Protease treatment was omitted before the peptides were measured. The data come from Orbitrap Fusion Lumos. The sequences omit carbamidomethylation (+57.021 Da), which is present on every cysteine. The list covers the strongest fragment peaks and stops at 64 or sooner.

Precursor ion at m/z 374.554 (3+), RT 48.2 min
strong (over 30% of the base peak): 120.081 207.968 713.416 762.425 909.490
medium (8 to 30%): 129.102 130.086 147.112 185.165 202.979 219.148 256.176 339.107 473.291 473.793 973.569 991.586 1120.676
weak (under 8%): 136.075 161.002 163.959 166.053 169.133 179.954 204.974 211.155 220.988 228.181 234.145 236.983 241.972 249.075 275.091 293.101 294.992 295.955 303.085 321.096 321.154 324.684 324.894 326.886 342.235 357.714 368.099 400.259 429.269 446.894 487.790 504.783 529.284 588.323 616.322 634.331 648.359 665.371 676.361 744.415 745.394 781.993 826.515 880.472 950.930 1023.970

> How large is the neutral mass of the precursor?
1120.640 Da [(m/z − 1.00728) × 3].

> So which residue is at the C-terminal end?
K, lysine.

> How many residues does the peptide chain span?
9 residues in total.

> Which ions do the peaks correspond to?
147.112,y1
234.145,y2
665.371,y5
762.425,y6
909.490,y7
504.783,y8++
129.102,y1-H2O
130.086,y1-NH3
744.415,y6-H2O
745.394,y6-NH3
185.165,a2
529.284,int FPRQ
616.322,int PRQFS
120.081,immonium F

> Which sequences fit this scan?
- IVFPRQFSK (very high, 99%)

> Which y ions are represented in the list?
y1, y2, y5, y6, y7 and y8.